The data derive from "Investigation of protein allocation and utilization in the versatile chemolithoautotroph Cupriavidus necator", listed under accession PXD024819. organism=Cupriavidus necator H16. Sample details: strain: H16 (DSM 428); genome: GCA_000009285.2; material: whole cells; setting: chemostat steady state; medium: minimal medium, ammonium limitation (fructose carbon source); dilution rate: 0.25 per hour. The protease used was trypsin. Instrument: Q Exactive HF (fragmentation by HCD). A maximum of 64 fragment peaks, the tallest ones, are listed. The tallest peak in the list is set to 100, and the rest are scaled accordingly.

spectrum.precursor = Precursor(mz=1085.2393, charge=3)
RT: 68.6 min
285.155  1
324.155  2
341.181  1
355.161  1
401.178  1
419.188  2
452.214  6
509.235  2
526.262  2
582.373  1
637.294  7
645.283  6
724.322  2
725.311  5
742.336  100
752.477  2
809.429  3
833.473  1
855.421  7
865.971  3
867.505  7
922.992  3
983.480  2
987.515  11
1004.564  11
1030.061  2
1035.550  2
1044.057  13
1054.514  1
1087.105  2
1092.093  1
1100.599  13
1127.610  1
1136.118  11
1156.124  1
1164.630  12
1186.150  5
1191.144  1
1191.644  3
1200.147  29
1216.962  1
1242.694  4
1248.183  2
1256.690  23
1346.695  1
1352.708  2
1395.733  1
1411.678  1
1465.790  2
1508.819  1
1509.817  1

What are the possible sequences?
#1 RLQALAVDHPGGMTGLLNELLAGALPPEQGQS | 0.99

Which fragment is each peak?
y7 742.34; b24++ 1200.15; b25++ 1256.69; b21++ 1100.60; b20++ 1044.06; b23++ 1164.63; b9 1004.56; b22++ 1136.12; b19++ 987.52; PPEQGQ internal 637.29; y8 855.42; b8 867.51; PPEQ internal 452.21; y6 645.28; y7-NH3 725.31; b17++ 865.97; b18++ 922.99; b24-NH3++ 1191.64; b16++ 809.43; y7-H2O 724.32; PPE internal 324.16; b25-NH3++ 1248.18; b7 752.48; PPEQG internal 509.24; b20-NH3++ 1035.55; y10 983.48; y4 419.19; y11 1054.51; b13 1346.70; b21-NH3++ 1092.09; b24-H2O++ 1191.14; b23-NH3++ 1156.12; b22-NH3++ 1127.61; y4-H2O 401.18; PEQ internal 355.16; b5 582.37

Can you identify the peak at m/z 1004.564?
Assignment for m/z 1004.564: b9, i.e. the first 9 residues (RLQALAVDH), charge 1+.

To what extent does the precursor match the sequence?
Referenced to the computed m/z of 1085.2381, the error is +1.1 ppm.

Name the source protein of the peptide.
Uncharacterized protein (H16_A2511, Q0K8S2), residues 83 to 114; number of other genes with the same peptide: 1.

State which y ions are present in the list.
y4, y6, y7, y8, y10 and y11.